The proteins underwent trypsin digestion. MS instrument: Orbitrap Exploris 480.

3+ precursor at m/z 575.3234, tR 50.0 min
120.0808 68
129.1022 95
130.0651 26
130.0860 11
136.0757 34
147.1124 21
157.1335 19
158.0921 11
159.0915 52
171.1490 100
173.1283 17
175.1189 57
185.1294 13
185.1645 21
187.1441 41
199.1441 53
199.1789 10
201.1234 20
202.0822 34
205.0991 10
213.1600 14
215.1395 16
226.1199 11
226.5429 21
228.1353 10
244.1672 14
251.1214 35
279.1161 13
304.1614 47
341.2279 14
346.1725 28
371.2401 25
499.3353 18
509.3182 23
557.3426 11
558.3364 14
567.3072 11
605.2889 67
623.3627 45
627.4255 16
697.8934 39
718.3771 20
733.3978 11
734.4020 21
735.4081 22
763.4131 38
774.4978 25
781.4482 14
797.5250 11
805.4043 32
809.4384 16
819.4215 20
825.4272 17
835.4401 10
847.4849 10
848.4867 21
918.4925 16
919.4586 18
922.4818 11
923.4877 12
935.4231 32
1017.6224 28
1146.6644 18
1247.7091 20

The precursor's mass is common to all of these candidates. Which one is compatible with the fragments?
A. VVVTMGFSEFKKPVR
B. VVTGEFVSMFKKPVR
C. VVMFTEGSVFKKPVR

Answer C: VVMFTEGSVFKKPVR. Matched ions (b and y): 8 for A, 8 for B and 12 for C.

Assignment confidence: very strong, 99%
What each peak is: y1 at 175.1189 | y3 at 371.2401 | y4 at 499.3353 | y5 at 627.4255 | y6 at 774.4978 | y9 at 1017.6224 | y9^2+ at 509.3182 | y10 at 1146.6644 | y11 at 1247.7091 | y12^2+ at 697.8934 | y13^2+ at 763.4131 | b2 at 199.1441 | y1-17 at 158.0921 | a2 at 171.1490 | F immonium at 120.0808